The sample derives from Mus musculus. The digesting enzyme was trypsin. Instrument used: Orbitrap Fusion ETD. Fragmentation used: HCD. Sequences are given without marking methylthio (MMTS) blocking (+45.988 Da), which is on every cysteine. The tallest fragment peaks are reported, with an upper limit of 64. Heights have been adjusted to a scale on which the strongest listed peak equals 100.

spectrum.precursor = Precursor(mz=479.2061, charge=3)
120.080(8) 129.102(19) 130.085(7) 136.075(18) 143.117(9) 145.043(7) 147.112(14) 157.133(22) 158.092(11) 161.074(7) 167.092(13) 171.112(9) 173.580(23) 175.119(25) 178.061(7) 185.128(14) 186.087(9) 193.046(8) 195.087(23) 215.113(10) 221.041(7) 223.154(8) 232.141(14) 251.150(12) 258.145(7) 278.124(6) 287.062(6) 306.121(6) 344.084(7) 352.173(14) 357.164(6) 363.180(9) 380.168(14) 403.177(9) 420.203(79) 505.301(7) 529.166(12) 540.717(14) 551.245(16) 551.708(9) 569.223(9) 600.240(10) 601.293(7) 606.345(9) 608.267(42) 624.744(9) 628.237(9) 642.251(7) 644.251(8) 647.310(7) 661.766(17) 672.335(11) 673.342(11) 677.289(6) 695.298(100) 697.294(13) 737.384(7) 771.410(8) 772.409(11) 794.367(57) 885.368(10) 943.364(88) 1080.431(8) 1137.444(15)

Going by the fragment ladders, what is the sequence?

For the precursor at m/z 479.2061 in charge state 3+, the neutral mass is 1434.596 Da.

y-ion ladder, read starting at the C-terminus, from H2O plus a proton (19.018):
y1 175.119: +156.101 = R
y2 232.141: +57.022 = G
y3 363.180: +131.039 = M
y4 420.203: +57.023 = G
y5 551.245: +131.042 = M
y6 608.267: +57.022 = G
y7 695.298: +87.031 = S
y8 794.367: +99.069 = V
y9 943.364: +148.997 = C(+45.99)
y10 1080.431: +137.067 = H
y11 1137.444: +57.013 = G
Step from the final y ion to the whole peptide (MH+): 298.16 = an unresolved gap

b series (read from the N-terminus; start 1.007, a proton):
b2 171.112: +170.105 = a gap that could be A + V, or G + L/I
b? 642.251: +471.139 = an unresolved gap
b? 885.368: +243.117 = a gap that could be D + K, or G + W, or R + S

Between the cleavages of b 171.112 and y 1137.444, by the precursor mass: 128.06 = Q

These singly charged ions give only part of the sequence: (170.105 Da)QGHCVSGMGMGR.

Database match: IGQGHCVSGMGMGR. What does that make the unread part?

- IG: calculated 170.106, observed 170.105
The peptide's calculated mass is 1434.599 Da.

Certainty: 99%
Labelled peaks: 695.298 y7; 943.364 y9; 420.203 y4; 794.367 y8; 608.267 y6; 175.119 y1; 195.087 internal-GH; 173.580 y3-NH3(2+); 661.766 y13(2+); 551.245 y5; 1137.444 y11; 540.717 y10(2+); 232.141 y2; 380.168 internal-GQGH; 167.092 internal-GH-CO; 158.092 y1-NH3; 885.368 b9; 215.113 y2-NH3; 363.180 y3; 403.177 y4-NH3; 143.117 a2; 624.744 y12-NH3(2+); 186.087 internal-GQ; 569.223 y11(2+); 171.112 b2; 1080.431 y10; 642.251 b6; 344.084 internal-GHC; 677.289 y7-H2O; 287.062 internal-HC